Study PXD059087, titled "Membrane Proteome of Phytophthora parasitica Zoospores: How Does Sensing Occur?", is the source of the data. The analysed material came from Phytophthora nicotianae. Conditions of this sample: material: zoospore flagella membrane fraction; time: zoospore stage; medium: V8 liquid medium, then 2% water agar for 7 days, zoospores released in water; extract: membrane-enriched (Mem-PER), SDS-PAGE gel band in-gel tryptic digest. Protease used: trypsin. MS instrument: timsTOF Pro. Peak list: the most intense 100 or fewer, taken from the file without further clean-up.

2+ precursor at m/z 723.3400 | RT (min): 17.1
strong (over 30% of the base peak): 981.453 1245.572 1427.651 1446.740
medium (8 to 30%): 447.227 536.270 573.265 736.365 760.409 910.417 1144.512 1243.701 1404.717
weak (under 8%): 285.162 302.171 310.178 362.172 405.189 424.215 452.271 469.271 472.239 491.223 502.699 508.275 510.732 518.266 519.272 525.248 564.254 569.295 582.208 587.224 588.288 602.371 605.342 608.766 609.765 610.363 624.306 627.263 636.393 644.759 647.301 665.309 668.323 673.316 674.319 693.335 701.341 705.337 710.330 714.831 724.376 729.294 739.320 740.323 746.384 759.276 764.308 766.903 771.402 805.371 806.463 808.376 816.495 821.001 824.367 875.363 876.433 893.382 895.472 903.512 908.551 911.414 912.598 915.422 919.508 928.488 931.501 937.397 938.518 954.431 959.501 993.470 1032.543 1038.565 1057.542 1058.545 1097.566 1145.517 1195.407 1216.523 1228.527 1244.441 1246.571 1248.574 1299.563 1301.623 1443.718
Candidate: SLTYAC(+71.04)NPTNYK, probability 0.90
Mods: propionamide on C6 | Intensity explained: 40% | Neutral mass: 1444.665 Da | Residues whose order the peaks leave open: S1-L2, P8-T9
Fragment ions: y2 = 310.18, y3 = 424.22, y6 = 736.37, y7 = 910.42, y8 = 981.45, y8^2 = 491.22, y9 = 1144.51, y10 = 1245.57, b3 = 302.17, b5 = 536.27, b6 = 710.33, b7 = 824.37, b11 = 1299.56, y7-NH3 = 893.38, y9-NH3^2 = 564.25, y10-NH3 = 1228.53, b4-H2O = 447.23, b5-H2O = 518.27, a5 = 508.28, prec-NH3^2 = 714.83, y7 isotope = 911.41, y9 isotope = 1145.52, y10 isotope = 1246.57